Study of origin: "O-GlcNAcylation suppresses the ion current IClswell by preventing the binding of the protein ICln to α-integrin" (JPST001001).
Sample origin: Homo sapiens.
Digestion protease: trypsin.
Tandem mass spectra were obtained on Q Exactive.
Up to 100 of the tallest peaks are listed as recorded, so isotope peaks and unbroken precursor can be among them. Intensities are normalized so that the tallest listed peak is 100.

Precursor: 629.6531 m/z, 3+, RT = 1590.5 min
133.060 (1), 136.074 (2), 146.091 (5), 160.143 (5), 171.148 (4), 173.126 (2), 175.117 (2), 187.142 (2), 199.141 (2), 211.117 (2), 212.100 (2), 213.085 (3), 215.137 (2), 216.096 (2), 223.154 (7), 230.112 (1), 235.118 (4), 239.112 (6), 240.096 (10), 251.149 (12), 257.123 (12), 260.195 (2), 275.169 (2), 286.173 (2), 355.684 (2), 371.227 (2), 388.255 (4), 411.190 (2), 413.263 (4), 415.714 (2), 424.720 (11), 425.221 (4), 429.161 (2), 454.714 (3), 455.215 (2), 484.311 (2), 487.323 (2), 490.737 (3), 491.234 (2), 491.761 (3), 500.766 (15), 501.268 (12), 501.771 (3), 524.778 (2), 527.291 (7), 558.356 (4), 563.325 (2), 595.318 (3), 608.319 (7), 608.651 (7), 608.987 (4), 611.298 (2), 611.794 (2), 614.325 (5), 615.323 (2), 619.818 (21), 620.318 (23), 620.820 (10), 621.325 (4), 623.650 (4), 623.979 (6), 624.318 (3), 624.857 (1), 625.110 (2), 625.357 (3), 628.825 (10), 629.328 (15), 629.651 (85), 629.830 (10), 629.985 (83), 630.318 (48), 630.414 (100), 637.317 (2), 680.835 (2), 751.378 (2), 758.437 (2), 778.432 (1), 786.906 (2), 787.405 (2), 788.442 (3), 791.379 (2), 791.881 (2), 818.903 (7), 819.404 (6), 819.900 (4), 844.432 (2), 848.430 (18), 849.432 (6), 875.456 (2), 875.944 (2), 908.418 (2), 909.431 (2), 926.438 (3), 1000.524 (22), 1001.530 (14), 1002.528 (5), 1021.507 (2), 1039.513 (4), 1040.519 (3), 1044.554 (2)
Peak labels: 175.117 [y1], 527.291 [y5], 614.325 [y6], 751.378 [y7], 848.430 [y8], 424.720 [y8++], 524.778 [y10++], 818.903 [y15++], 875.456 [y16++], 251.149 [b2], 563.325 [b5], 355.684 [b6++], 926.438 [b8], 1039.513 [b9], 637.317 [b11++], 680.835 [b12++], 415.714 [y8-H2O++], 786.906 [y15-CH4SO++], 908.418 [b8-H2O], 454.714 [b8-H2O++], 1021.507 [b9-H2O], 223.154 [a2], 608.319 [parent-CH4SO+++], 623.650 [parent-H2O+++], 623.979 [parent-NH3+++], 629.651 [parent+++], 425.221 [y8++ iso1], 455.215 [b8-H2O++ iso1], 608.651 [parent-CH4SO+++ iso1], 608.987 [parent-CH4SO+++ iso2], 615.323 [y6 iso1], 624.318 [parent-NH3+++ iso1], 629.985 [parent+++ iso1], 630.318 [parent+++ iso2], 787.405 [y15-CH4SO++ iso1], 819.404 [y15++ iso1], 819.900 [y15++ iso2], 849.432 [y8 iso1], 1040.519 [b9 iso1]
Leading candidate: HLAQLM[Oxidation]ESIPHSPGPTR
Probability: 99%
Mods: oxidation on M6 | Formula: C81H131N25O25S | Theoretical neutral mass: 1885.9469 Da | Mass error: -5.0 ppm | Intensity explained: 49% | Bonds covered: 11 of 16 | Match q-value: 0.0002 | Taxon: Homo sapiens